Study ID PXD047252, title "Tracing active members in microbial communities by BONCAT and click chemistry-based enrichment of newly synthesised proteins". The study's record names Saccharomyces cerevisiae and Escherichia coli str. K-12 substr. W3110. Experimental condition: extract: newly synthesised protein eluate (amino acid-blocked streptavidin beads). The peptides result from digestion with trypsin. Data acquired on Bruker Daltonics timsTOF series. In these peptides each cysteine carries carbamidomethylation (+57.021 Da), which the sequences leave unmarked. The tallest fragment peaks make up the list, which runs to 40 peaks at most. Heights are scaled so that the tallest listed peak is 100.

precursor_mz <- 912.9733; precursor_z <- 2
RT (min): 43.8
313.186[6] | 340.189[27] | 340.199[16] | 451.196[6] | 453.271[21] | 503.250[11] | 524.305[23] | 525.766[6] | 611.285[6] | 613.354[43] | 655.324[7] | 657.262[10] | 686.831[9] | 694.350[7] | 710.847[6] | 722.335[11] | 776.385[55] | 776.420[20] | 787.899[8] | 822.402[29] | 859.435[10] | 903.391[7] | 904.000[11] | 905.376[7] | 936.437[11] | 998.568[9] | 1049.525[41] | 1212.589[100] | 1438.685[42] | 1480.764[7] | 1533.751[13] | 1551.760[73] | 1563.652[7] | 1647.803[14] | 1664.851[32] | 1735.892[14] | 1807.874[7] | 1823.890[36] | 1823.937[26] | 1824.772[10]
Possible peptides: {"KTADGSYVNLYPELLAA": 0.99}
Molecular formula: C83H129N19O27
Monoisotopic mass: 1823.9305 Da
Error: +0.8 ppm
Backbone bonds with an ion: 9 of 16
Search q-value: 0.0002
Source protein: Alpha-galactosidase (melA, P06720)
Location: 213-229
Peptide ends: one end was not made by the enzyme
Assignments:
613.354,y6
776.420,y7
822.402,b8
936.437,b9
1049.525,b10
1212.589,b11
655.324,b12++
1438.685,b13
1551.760,b14
776.385,b14++
1664.851,b15
1735.892,b16
710.847,b13-H2O++
1533.751,b14-H2O
859.435,b16-H2O++
340.189,internal-PEL
453.271,internal-PELL
503.250,internal-LYPE
524.305,internal-PELLA